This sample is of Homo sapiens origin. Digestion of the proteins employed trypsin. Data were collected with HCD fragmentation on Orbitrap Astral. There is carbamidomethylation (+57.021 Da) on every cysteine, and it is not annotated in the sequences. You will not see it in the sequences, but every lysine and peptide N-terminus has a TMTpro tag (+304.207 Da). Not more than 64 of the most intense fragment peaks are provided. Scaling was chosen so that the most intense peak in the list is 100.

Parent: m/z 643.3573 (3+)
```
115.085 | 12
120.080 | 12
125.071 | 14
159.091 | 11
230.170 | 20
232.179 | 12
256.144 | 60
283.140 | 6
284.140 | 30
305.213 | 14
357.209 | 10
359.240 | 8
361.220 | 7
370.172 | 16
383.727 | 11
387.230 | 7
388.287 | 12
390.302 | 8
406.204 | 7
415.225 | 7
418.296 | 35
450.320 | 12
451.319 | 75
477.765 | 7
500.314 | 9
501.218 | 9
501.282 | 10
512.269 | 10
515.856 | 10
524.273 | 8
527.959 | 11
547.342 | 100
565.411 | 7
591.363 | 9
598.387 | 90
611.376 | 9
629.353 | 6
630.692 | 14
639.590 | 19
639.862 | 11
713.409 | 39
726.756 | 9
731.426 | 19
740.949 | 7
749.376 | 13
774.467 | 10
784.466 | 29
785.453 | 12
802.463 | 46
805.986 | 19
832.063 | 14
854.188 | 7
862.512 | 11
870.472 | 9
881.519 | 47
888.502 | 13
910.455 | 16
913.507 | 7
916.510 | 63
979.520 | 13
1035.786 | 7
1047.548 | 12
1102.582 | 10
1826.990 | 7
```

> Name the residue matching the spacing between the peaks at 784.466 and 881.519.
The distance between the peaks is 97.053, which fits the residue mass of proline (P), 97.053.

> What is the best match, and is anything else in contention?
{"LEPSANMPWFK": "high"}

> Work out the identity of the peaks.
immonium F = 120.080; immonium W = 159.091; int PW-CO = 256.144; int PW = 284.140; cleaved tag = 305.213; int PSAN = 370.172; a1 = 390.302; b1 = 418.296; y1 = 451.319; b2 = 547.342; y2 = 598.387; b4-H2O = 713.409; b4 = 731.426; a5 = 774.467; y3 = 784.466; b5 = 802.463; y4 = 881.519; b6 = 916.510; b7 = 1047.548

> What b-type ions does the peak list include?
b1, b2, b4, b5, b6 and b7.

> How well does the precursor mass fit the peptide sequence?
The calculated m/z equals 643.3580; accordingly, the error equals -1.1 ppm.

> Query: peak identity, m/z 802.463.
The signal at m/z 802.463 corresponds to b5, namely the first 5 residues (LEPSA), charge 1+.